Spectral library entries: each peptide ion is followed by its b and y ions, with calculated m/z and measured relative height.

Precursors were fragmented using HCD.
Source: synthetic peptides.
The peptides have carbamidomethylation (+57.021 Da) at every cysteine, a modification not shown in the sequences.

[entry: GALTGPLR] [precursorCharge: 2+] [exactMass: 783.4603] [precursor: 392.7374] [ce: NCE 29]
# m/z|Rel. Int.|Annotation
129.066|9|b_2
175.119|11|y_1
242.150|9|b_3
272.166|1|y_5++
343.198|4|b_4
385.256|13|y_3
442.277|65|y_4
543.325|100|y_5
656.409|20|y_6

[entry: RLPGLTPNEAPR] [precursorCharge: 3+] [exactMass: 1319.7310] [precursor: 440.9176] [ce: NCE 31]
# m/z|Rel. Int.|Annotation
175.119|14|y_1
270.192|9|b_2
272.172|19|y_2
319.703|16|b_6++
342.177|73|y_6++
343.209|29|y_3
392.701|4|y_7++
424.267|53|b_4
472.251|32|y_4
537.351|87|b_5
586.294|67|y_5
638.398|43|b_6
683.347|100|y_6
784.395|3|y_7
849.494|2|b_8

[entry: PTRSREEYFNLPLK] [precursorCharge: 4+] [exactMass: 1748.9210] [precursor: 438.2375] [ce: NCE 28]
# m/z|Rel. Int.|Annotation
147.113|13|y_1
179.128|6|y_3++
235.670|1|y_4++
260.197|11|y_2
286.147|2|b_7+++
340.502|2|b_8+++
357.250|43|y_3
427.539|6|b_10+++
428.717|13|b_7++
470.334|5|y_4
510.249|33|b_8++
583.783|32|b_9++
584.377|3|y_5
640.805|100|b_10++
697.347|4|b_11++

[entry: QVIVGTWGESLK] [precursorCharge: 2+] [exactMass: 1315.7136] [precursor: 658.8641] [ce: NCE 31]
# m/z|Rel. Int.|Annotation
147.113|9|y_1
228.134|36|b_2
260.197|3|y_2
341.218|21|b_3
347.229|9|y_3
440.287|1|b_4
476.271|1|y_4
488.759|3|y_9++
533.293|17|y_5
719.372|18|y_6
820.420|17|y_7
877.441|100|y_8
976.510|67|y_9
1089.594|69|y_10
1188.662|4|y_11

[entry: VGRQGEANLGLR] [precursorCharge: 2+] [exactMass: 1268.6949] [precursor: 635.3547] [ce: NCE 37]
# m/z|Rel. Int.|Annotation
157.097|9|b_2
175.119|100|y_1
288.203|4|y_2
313.198|54|b_3
345.224|22|y_3
406.704|11|b_8++
458.309|14|y_4
463.246|5|b_9++
491.757|4|b_10++
498.278|3|b_5
557.310|13|y_10++
572.352|21|y_5
585.821|10|y_11++
627.321|50|b_6
643.389|50|y_6
698.358|11|b_7
772.431|14|y_7
812.401|49|b_8
829.453|88|y_8
925.485|15|b_9
957.511|76|y_9
982.506|54|b_10
1095.591|24|b_11
1113.612|17|y_10

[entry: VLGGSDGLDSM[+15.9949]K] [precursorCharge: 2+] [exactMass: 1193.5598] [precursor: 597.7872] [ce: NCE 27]
# m/z|Rel. Int.|Annotation
213.160|32|b_2
270.181|4|b_3
294.148|1|y_2
381.180|5|y_3
463.200|1|y_9++
491.711|5|y_10++
496.207|5|y_4
548.253|20|y_11++
609.291|2|y_5
666.313|8|y_6
781.340|6|y_7
868.372|5|y_8
925.393|8|y_9
982.415|100|y_10
1095.499|8|y_11